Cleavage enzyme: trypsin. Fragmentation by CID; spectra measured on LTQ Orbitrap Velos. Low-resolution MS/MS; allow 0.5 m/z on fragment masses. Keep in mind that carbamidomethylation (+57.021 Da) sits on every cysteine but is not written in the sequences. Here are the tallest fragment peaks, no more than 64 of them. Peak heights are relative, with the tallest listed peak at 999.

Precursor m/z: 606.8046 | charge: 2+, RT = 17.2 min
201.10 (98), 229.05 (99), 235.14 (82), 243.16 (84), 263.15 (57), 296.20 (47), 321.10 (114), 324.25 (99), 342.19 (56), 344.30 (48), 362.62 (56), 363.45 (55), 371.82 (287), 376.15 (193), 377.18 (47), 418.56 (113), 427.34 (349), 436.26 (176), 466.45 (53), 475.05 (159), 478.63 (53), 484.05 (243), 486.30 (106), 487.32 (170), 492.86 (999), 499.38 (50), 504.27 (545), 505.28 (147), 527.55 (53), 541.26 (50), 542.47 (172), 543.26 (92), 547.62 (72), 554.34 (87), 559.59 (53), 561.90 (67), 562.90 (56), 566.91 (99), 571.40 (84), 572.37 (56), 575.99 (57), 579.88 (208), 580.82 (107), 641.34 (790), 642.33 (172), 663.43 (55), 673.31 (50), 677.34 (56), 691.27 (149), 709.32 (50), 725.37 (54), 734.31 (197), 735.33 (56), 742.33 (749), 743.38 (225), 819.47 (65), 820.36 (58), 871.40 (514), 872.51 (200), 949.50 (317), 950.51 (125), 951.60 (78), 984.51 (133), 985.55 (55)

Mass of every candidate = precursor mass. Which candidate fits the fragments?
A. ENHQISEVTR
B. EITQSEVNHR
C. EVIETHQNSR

EVIETHQNSR, labeled C.

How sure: secure
Annotation: 492.86 is y8(2+), 641.34 is y5, 742.33 is y6, 504.27 is y4, 871.40 is y7, 427.34 is y7-H2O(2+), 371.82 is y6(2+), 743.38 is y6+i, 872.51 is y7+i, 376.15 is y3, 436.26 is y7(2+), 542.47 is y9(2+), 642.33 is y5+i, 487.32 is y4-NH3, 691.27 is b6-H2O, 505.28 is y4+i, 984.51 is y8, 321.10 is y5(2+), 486.30 is y4-H2O, 229.05 is b2, 324.25 is b3-H2O, 201.10 is a2, 554.34 is b5-H2O, 819.47 is b7-H2O, 342.19 is b3, 985.55 is y8+i, 725.37 is y6-NH3, 709.32 is b6, 377.18 is y3+i